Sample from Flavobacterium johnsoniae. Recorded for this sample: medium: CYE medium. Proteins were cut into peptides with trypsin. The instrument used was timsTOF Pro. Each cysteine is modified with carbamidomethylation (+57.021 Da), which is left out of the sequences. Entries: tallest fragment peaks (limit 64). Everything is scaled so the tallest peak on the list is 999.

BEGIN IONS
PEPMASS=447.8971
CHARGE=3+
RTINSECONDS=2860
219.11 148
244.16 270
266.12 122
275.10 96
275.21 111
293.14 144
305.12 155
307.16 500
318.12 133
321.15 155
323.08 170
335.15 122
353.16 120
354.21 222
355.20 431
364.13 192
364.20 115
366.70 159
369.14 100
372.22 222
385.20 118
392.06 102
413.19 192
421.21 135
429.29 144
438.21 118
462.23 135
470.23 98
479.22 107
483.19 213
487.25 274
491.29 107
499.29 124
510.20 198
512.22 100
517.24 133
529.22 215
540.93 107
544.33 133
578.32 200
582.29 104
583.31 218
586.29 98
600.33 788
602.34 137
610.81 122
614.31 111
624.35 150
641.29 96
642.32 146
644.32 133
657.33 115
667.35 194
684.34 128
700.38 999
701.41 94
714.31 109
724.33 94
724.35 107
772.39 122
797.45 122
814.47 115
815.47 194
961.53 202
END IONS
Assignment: DAGHFLTIDQPK 99%
Mods: none
Intensity explained: 37%
Backbone bonds with an ion: 8 of 11
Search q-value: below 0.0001
Stretches of unproven order: D1-A2, G3-H4, P11-K12
What each peak is: y5 (600.33), y3-NH3 (355.20), y4 (487.25), y2 (244.16), y3-H2O (354.21), y3 (372.22), y5-NH3 (583.31), y8 (961.53), y10(2+) (578.32), b5-H2O (510.20), int. AGHF (413.19), b6(2+) (321.15), y6-NH3 (684.34), int. AGH (266.12), y7-NH3 (797.45), y7 (814.47), y4-NH3 (470.23), b6 (641.29), b7-H2O (724.33)